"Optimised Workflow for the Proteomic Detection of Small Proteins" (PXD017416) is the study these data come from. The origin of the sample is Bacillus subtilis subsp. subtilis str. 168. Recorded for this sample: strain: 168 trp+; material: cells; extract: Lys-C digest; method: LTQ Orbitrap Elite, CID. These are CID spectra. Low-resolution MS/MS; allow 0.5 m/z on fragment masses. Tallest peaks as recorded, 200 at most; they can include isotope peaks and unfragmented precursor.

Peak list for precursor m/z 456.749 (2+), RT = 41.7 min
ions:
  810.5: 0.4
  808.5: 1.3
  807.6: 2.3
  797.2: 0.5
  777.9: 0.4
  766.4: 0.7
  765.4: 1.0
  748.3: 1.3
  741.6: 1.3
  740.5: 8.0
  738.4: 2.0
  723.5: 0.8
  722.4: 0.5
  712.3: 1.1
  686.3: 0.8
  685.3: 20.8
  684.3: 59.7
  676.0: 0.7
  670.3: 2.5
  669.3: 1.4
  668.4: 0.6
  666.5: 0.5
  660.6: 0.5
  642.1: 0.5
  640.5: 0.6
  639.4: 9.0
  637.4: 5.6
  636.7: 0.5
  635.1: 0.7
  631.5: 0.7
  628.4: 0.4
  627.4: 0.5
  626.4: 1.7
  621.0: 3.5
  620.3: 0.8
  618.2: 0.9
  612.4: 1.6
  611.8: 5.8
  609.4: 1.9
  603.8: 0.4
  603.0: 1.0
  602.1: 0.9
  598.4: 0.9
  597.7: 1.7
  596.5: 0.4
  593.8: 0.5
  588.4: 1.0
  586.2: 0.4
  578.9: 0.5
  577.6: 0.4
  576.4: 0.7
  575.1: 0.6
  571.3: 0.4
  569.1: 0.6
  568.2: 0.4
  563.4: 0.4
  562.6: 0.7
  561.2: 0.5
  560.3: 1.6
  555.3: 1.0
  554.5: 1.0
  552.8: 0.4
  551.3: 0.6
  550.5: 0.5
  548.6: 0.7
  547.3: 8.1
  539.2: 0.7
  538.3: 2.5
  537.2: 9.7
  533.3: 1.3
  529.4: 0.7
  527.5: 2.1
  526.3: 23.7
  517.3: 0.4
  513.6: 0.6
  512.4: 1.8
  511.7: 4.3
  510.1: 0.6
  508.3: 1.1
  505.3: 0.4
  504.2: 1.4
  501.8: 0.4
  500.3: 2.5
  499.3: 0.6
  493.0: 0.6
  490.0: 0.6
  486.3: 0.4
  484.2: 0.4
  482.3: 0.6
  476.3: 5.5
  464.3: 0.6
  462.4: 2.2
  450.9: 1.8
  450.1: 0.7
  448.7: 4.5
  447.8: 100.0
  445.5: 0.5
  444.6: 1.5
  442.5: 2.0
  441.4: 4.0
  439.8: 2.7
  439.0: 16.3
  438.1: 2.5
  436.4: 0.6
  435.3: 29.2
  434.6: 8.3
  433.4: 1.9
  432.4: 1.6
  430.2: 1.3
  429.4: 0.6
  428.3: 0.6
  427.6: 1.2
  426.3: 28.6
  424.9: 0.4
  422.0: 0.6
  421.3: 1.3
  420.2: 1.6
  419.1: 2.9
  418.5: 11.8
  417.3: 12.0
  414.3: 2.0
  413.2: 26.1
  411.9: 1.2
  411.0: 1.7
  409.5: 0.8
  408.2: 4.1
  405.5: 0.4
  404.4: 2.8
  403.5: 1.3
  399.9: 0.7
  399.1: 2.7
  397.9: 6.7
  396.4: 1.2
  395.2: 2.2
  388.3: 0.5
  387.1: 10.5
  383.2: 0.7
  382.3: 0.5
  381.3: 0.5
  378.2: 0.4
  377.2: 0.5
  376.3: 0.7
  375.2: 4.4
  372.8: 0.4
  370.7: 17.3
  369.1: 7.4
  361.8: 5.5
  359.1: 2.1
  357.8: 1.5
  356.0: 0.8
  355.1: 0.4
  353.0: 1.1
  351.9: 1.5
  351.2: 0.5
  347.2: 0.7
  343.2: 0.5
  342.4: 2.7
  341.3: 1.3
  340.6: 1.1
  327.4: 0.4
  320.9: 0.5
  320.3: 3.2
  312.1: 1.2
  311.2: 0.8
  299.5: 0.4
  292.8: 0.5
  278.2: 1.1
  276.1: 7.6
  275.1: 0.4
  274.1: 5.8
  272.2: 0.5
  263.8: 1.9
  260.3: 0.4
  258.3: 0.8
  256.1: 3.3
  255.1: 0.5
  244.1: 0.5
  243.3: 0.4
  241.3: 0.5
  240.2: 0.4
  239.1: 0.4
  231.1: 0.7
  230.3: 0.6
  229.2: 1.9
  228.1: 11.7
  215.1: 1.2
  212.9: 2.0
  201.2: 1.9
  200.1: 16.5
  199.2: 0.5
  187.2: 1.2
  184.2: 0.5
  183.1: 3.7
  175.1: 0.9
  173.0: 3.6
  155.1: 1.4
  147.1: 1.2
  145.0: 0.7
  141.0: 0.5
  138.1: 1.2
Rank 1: [+43.0058]-ETLLHTR
Est. probability: 0.85
Could also be: another sequence or form 0.15
Chemical formula: C38H65N13O13 | Theoretical neutral mass: 911.4825 Da | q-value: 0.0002 | From protein: Uncharacterized protein YsmA (ysmA, P11469) | Taxon: Bacillus subtilis | Observed mass: 911.483 Da
Peak assignments: 173.0: b1; 256.1: b2-H2O; 274.1: b2; 276.1: y2; 320.3: y5++; 359.1: a3; 369.1: b3-H2O; 370.7: y6++; 387.1: b3; 395.2: y3-H2O; 413.2: y3; 414.3: y3 iso1; 447.8: p-H2O++; 500.3: b4; 526.3: y4; 527.5: y4 iso1; 637.4: b5; 639.4: y5; 640.5: y5 iso1; 738.4: b6; 740.5: y6; 741.6: y6 iso1